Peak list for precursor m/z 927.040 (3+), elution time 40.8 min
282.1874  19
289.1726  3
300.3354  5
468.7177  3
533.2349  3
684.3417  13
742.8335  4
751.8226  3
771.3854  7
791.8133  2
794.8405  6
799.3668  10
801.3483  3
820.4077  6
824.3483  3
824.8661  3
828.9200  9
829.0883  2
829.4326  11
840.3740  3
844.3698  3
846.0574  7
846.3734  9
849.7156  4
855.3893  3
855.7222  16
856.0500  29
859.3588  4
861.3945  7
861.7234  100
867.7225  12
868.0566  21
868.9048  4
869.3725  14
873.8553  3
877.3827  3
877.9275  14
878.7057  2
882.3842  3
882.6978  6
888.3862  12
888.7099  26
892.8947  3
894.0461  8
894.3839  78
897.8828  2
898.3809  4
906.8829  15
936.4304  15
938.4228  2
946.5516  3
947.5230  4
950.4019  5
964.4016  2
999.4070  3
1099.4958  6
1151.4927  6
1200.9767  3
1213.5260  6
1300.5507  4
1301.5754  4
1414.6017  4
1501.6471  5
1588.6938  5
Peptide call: GS(+79.97)R(+6.02)GS(+79.97)QIDSHSSNSNYHDSWETR(+6.02)
Confidence: fairly confident, 95%
Share of listed intensity explained: 36%
Cleavages seen: 12 of 22
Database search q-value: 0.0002
From protein: Zinc finger CCCH domain-containing protein 13 (ZC3H13, Q5T200)
Residues: 577-599
Organism: Homo sapiens
Measured neutral mass: 2778.098 Da
Order not shown by the fragments: G1-I7, S9-H10, S19-E21, T22-R23
Matched peaks: {"y2": 282.1874, "y5": 684.3417, "y6": 799.3668, "y7": 936.4304, "y7²⁺": 468.7177, "y8": 1099.4958, "y9": 1213.5260, "y10": 1300.5507, "y11": 1414.6017, "y12": 1501.6471, "y13": 1588.6938, "y13²⁺": 794.8405, "y15²⁺": 906.8829, "y16²⁺": 964.4016, "y15-H2O²⁺": 897.8828, "y15-NH3²⁺": 898.3809, "b3-H3PO4": 289.1726, "b8-H3PO4": 869.3725, "b15-H3PO4²⁺": 791.8133, "b18-H3PO4²⁺": 999.4070, "p-H3PO4³⁺": 894.3839}

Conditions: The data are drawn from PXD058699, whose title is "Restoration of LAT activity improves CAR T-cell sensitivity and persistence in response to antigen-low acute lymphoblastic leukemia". Derived from Homo sapiens. Recorded for this sample: strain: Jurkat (CD22BBz CAR clone) co-incubated with NALM6; material: cells; time: 15 min co-incubation; extract: phosphopeptides (TiO2 and Fe-NTA enrichment); fraction: high pH fraction 11. The enzyme used for digestion was trypsin. Fragment spectra were generated by HCD and measured on Q Exactive HF-X.